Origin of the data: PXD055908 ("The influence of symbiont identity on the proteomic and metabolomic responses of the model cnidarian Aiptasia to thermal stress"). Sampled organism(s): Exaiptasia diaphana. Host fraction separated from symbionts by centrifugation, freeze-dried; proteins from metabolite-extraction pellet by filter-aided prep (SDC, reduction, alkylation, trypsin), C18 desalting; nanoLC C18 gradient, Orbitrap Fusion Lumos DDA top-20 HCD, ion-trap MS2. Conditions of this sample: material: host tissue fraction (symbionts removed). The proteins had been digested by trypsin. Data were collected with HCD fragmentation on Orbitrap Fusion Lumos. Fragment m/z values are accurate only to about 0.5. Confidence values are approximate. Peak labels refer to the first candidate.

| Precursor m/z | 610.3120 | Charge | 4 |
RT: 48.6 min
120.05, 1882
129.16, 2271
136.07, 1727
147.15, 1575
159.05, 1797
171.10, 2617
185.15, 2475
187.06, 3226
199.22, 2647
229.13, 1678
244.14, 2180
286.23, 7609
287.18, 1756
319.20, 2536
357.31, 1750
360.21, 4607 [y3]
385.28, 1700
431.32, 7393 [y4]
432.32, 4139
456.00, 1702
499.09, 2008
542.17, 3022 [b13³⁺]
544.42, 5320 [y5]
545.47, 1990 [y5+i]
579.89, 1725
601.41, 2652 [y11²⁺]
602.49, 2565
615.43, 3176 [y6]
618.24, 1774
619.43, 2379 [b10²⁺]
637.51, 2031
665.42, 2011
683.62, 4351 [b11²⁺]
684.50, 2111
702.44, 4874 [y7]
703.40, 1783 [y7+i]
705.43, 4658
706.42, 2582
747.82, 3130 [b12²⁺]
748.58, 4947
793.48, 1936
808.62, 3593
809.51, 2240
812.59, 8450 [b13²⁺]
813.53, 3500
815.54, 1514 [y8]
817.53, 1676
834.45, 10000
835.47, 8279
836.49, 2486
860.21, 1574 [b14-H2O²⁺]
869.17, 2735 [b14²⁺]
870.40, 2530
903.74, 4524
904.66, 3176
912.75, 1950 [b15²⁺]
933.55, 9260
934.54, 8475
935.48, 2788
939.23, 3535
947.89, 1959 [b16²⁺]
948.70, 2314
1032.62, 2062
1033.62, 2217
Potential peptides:
1. KTVEHERDELQEELSALAGQR, probability 99%
Molecular formula: C101H168N32O38
Calculated mass: 2437.2197 Da
Mass error: -0.3 ppm
Intensity explained: 30%
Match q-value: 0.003
Protein's organism: Exaiptasia diaphana
Order taken from the database: K1-L10, G19-R21